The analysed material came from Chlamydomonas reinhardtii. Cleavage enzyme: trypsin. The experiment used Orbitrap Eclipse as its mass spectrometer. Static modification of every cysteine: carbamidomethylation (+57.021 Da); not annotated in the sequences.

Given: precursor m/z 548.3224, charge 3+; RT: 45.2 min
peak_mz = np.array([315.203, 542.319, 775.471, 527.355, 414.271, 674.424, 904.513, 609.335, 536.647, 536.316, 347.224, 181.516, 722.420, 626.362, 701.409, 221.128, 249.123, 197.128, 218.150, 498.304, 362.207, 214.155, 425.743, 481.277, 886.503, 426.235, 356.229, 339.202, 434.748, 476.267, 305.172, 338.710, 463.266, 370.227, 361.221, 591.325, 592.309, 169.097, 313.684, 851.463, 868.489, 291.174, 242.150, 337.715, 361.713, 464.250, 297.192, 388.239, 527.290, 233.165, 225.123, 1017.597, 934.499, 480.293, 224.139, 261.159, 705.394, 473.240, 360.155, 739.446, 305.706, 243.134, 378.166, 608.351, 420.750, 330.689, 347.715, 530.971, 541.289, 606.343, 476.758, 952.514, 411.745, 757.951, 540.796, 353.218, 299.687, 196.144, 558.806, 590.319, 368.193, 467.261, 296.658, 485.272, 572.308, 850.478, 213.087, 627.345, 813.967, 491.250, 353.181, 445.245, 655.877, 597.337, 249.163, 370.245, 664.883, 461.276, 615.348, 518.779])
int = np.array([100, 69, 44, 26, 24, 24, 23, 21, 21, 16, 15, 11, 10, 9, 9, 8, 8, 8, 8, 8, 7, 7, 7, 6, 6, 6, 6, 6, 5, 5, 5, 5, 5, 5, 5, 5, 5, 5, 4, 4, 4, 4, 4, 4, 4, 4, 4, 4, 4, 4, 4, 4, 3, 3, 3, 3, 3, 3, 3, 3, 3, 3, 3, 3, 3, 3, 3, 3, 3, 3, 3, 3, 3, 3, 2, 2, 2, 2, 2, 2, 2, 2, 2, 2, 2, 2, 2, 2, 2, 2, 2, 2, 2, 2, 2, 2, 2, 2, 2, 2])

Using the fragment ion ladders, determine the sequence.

The 3+ precursor ion, m/z 548.3224, has neutral mass 1641.945 Da.

The y ladder begins at 19.018 (water plus a proton) and is read from the C-terminus:
y2 218.150: +199.132 = possibly A + K (order not shown)
y3 315.203: +97.053 = P
y4 414.271: +99.068 = V
y5 527.355: +113.084 = L/I
y6 674.424: +147.069 = F
y7 775.471: +101.047 = T
y8 904.513: +129.042 = E
y9 1017.597: +113.084 = L/I
Remaining mass between the last y ion and MH+: 625.36 = an unresolved gap

The b ions, taken from the N-terminus, build up from a proton (1.007):
b2 242.150: +241.143 = possibly L/I + Q (order not shown)
b3 370.245: +128.095 = K
b4 498.304: +128.059 = Q
b5 626.362: +128.058 = Q
b6 739.446: +113.084 = L/I
b7 868.489: +129.043 = E

What the steps support is [241.143]KQQLETFLVP[199.132]; they leave the rest open. Leu and Ile weigh the same, so both are written L.

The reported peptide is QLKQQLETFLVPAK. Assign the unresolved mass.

QL accounts for the 241.143 gap (calc. 241.143).
AK accounts for the 199.132 gap (calc. 199.132).
Peptide mass: 1641.945 Da (calculated).

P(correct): 99%
What each peak is: 218.15 y2 +AK; 315.20 y3 +P; 414.27 y4 +V; 527.36 y5 +L; 674.42 y6 +F; 337.72 y6++; 775.47 y7 +T; 388.24 y7++; 904.51 y8 +E; 1017.60 y9 +L; 701.41 y12++ +KQQ; 757.95 y13++ +L; 242.15 b2 +QL; 370.25 b3 +K; 498.30 b4 +Q; 626.36 b5 +Q; 313.68 b5++; 739.45 b6 +L; 370.23 b6++; 868.49 b7 +E; 434.75 b7++; 485.27 b8++ +T; 558.81 b9++ +F; 615.35 b10++ +L; 664.88 b11++ +V; 297.19 y3-H2O; 886.50 y8-H2O; 224.14 b2-H2O; 225.12 b2-NH3; 353.22 b3-NH3; 480.29 b4-H2O; 481.28 b4-NH3; 608.35 b5-H2O; 609.34 b5-NH3; 305.17 b5-NH3++; 722.42 b6-NH3; 361.22 b6-H2O++; 361.71 b6-NH3++; 850.48 b7-H2O; 851.46 b7-NH3; 425.74 b7-H2O++; 426.24 b7-NH3++; 952.51 b8-NH3; 476.27 b8-H2O++; 476.76 b8-NH3++; 606.34 b10-H2O++; 655.88 b11-H2O++; 214.16 a2; 542.32 precursor-H2O+++; 169.10 int PA; 197.13 int VP; 221.13 int TF-CO; 233.17 int FL-CO; 243.13 int LE; 249.12 int TF; 261.16 int FL; 360.16 int ETF-H2O; 362.21 int TFL; 378.17 int ETF; 461.28 int TFLV; 491.25 int LETF